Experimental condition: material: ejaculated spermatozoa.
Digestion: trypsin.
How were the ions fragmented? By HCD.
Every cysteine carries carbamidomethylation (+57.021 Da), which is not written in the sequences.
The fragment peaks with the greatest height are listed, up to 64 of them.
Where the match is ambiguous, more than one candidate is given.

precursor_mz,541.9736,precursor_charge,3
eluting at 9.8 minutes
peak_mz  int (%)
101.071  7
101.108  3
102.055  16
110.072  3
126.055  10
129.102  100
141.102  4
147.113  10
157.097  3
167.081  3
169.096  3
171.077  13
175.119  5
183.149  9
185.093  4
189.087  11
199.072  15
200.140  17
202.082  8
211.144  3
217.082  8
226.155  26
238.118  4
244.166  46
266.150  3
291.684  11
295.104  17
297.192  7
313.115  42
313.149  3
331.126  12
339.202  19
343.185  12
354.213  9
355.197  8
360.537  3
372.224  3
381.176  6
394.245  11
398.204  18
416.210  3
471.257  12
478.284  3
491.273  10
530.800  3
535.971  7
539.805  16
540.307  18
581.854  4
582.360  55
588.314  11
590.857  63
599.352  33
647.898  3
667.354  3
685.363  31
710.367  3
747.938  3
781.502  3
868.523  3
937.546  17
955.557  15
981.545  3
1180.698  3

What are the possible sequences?
ESNIPKSSAKPIQPK
Probability correct: 99%

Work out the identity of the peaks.
147.113 y1
244.166 y2
372.224 y3
582.360 y5
291.684 y5++
781.502 y7
868.523 y8
955.557 y9
478.284 y9++
1180.698 y11
590.857 y11++
747.938 y14++
217.082 b2
331.126 b3
129.102 y1-H2O
226.155 y2-H2O
354.213 y3-H2O
355.197 y3-NH3
937.546 y9-H2O
581.854 y11-H2O++
199.072 b2-H2O
313.115 b3-H2O
102.055 a1
189.087 a2
535.971 p-H2O+++
183.149 internal IP-CO
200.140 internal AK
202.082 internal SN
211.144 internal IP
297.192 internal AKP
339.202 internal PIQ
471.257 internal PKSSA
599.352 internal PKSSAK
101.071 imm Q
101.108 imm K